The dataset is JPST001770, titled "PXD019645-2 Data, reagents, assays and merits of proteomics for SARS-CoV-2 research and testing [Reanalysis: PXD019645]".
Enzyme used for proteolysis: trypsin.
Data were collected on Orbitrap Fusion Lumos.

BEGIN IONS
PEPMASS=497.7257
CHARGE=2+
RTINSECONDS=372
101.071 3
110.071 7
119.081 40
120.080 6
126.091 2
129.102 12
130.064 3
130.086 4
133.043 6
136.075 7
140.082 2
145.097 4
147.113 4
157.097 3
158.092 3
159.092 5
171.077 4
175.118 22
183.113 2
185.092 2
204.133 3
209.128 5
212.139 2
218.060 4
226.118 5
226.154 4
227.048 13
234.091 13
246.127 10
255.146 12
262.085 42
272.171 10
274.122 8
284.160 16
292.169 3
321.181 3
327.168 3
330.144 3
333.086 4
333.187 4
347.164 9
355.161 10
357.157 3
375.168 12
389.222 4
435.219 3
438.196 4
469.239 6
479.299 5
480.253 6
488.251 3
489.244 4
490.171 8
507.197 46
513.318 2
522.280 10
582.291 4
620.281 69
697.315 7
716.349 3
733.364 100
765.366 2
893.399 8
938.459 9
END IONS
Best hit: TC[+57.0215]LIC[+57.0215]GDR
Est. probability: 99%
Could also be: none found
PTMs: carbamidomethylation on C2 and carbamidomethylation on C5; Theoretical neutral mass: 993.4372 Da; Error: -0.3 ppm; Matched intensity: 59%; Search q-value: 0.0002; Precursor neutral mass: 993.437 Da
Annotation:
y1 +R: 175.118
y3 +GD: 347.164
y4 +C[+57.0215]: 507.197
y5 +I: 620.281
y6 +L: 733.364
y7 +C[+57.0215]: 893.399
b2 +TC[+57.0215]: 262.085
b3 +L: 375.168
b4 +I: 488.251
y1-NH3: 158.092
y3-NH3: 330.144
y4-NH3: 490.171
y7-H2O^2+: 438.196
b3-H2O: 357.157
a2: 234.091
internal-C[+57.0215]G: 218.060
internal-C[+57.0215]L-CO: 246.127
internal-C[+57.0215]L: 274.122
internal-C[+57.0215]GD: 333.086
immonium C(cam): 133.043